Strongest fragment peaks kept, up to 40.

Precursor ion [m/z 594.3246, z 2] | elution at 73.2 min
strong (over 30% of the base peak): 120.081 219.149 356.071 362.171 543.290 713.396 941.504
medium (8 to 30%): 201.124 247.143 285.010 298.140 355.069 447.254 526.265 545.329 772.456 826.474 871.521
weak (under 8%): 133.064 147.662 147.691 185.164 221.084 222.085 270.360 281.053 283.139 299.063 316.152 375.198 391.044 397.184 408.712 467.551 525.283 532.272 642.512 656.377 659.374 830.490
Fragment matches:
y3: 375.20
y5: 543.29
y6: 656.38
y7: 713.40
y8: 826.47
y9: 941.50
b2: 247.14
b3: 362.17
b5: 532.27
y5-NH3: 526.27
a2: 219.15
int. PAN: 283.14
int. PANN: 397.18
immonium F: 120.08
Interpretation: FVDIGIPANNK 99%
Molecular formula: C54H86N14O16
Calculated mass: 1186.6346 Da
Precursor mass error: +0.0 ppm
Intensity explained: 62%
Bonds covered: 6 of 10
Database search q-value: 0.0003
Observed mass: 1186.635 Da
Order taken from the database: F1-V2, P7-A8, N9-K11

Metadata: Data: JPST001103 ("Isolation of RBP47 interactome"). The sample originates from Arabidopsis thaliana. Sample conditions: material: leaf; extract: anti-GFP immunoprecipitate, on-bead tryptic digest. The protease used was trypsin. Acquisition instrument: LTQ Orbitrap.